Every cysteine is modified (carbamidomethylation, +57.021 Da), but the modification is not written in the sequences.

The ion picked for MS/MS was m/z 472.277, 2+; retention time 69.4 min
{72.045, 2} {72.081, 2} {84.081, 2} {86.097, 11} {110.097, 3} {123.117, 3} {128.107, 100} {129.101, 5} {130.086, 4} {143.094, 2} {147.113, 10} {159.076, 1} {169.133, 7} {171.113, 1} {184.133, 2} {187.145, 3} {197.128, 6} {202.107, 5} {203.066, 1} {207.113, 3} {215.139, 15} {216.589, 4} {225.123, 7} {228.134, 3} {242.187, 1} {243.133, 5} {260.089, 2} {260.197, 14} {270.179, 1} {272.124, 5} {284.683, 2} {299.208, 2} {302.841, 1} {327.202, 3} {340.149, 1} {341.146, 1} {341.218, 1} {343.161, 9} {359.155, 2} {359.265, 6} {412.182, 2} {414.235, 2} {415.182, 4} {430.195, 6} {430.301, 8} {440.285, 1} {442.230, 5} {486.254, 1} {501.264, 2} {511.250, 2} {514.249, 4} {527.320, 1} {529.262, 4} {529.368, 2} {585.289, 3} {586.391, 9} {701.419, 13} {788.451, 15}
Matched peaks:
147.113,y1 +K
260.197,y2 +L
359.265,y3 +V
430.301,y4 +A
529.368,y5 +V
586.391,y6 +G
701.419,y7 +D
788.451,y8 +S
243.133,b2 +[+42.0106]-LS
415.182,b4 +DG
514.249,b5 +V
585.289,b6 +A
129.101,y1-H2O
130.086,y1-NH3
242.187,y2-H2O
225.123,b2-H2O
340.149,b3-H2O
128.107,a1
215.139,a2
486.254,a5
171.113,internal VA
203.066,internal SD
228.134,internal GVA
260.089,internal SDG
270.179,internal VAV
272.124,internal DGV
327.202,internal GVAV
343.161,internal DGVA
359.155,internal SDGV
72.081,immonium V
84.081,immonium K-NH3
86.097,immonium L/I
ID: [+42.0106]-LSDGVAVLK, probability 90%
Formula: C42H74N10O14; Intensity explained: 79%; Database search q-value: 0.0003; Protein: 60 kDa heat shock protein, mitochondrial (Hspd1, P63038); Location: 397-405; Order not fixed by the main ion series: none

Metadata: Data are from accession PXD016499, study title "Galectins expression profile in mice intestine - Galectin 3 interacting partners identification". Derived from Mus musculus. Experimental condition: strain: C57BL/6; material: jejunum enterocytes. The digest was prepared with trypsin. Fragment ions were generated by HCD.